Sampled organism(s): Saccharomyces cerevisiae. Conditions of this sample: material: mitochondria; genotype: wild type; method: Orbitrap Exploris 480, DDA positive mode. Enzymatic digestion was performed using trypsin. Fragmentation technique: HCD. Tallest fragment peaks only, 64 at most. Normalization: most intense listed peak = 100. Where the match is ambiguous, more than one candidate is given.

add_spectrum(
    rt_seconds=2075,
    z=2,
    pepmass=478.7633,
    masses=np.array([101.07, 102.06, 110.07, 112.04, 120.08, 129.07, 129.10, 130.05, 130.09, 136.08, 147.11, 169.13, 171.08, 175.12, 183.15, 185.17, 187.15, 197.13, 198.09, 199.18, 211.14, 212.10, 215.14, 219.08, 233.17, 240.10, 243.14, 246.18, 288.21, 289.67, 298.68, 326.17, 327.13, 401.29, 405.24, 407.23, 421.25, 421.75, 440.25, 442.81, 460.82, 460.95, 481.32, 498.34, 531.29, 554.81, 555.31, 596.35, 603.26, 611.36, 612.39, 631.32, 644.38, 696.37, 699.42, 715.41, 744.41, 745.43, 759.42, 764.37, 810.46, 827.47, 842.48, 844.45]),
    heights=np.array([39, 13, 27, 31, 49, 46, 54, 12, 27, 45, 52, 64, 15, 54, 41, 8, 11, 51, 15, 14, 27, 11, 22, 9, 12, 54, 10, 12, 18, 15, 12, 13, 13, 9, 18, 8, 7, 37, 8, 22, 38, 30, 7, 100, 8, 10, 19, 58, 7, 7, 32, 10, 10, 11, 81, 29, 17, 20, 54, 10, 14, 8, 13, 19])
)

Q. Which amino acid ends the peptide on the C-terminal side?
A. R = arginine.

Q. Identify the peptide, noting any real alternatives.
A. (+42.01)-SQSNPILR 99%

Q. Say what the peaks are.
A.
101.07  imm Q
102.06  a1+
130.05  b1+
175.12  y1+
240.10  b2-H2O+
288.21  y2+
327.13  b3-H2O+
401.29  y3+
405.24  y7-H2O++
481.32  y4-NH3+
498.34  y4+
612.39  y5+
699.42  y6+
810.46  y7-NH3+

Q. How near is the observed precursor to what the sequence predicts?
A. Expected m/z 478.7616; deviation +3.5 ppm.

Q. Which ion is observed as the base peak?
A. The ion observed at m/z 498.34 is y4+. It represents the last 4 residues (PILR), charge 1+.